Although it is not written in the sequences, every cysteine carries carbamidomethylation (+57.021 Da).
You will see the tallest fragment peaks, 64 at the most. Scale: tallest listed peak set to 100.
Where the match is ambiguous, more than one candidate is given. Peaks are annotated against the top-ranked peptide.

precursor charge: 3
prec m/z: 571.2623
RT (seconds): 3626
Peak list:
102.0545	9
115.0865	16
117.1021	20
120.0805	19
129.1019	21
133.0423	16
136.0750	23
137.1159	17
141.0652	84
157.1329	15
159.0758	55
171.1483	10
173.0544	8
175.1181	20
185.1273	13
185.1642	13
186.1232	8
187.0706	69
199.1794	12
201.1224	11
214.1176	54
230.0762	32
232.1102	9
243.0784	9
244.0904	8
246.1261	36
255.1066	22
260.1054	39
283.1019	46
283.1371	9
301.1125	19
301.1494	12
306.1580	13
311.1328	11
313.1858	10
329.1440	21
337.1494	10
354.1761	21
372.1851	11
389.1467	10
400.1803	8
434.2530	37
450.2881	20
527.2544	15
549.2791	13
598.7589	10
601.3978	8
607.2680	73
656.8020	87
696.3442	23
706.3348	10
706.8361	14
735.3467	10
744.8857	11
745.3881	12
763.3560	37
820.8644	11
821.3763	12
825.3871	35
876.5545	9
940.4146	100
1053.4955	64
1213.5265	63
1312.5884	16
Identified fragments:
175.1181	y1
306.1580	y2
434.2530	y3
549.2791	y4
696.3442	y5
825.3871	y6
940.4146	y7
1053.4955	y8
527.2544	y8++
1213.5265	y9
607.2680	y9++
1312.5884	y10
656.8020	y10++
706.3348	y11++
763.3560	y13++
820.8644	y14++
187.0706	b2
244.0904	b3
301.1125	b4
400.1803	b5
598.7589	y9-NH3++
283.1019	b4-H2O
159.0758	a2
372.1851	a5
173.0544	internal DG
214.1176	internal GGV
230.0762	internal DGG
232.1102	internal VC-CO
260.1054	internal VC
313.1858	internal GGVV
329.1440	internal DGGV
389.1467	internal CID
102.0545	imm(E)
120.0805	imm(F)
133.0423	imm(C(cam))
706.8361	y11++ isotope
Peptide matches:
* ADGGVVCIDEFDKMR, probability 99%
Modified residues: only the fixed ones; Share of listed intensity explained: 70%; Cleavages seen: 14 of 14; Precursor neutral mass: 1710.765 Da; Residues the ladder does not order: none

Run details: The material is from Homo sapiens. Sample conditions: extract: whole proteome; method: triplex SILAC (light/medium/heavy), basic reversed-phase fractionation, Q Exactive; silac mix: light lenalidomide 1 uM, medium lenalidomide 10 uM, heavy DMSO; fraction: 20. The peptide ions were fragmented by HCD.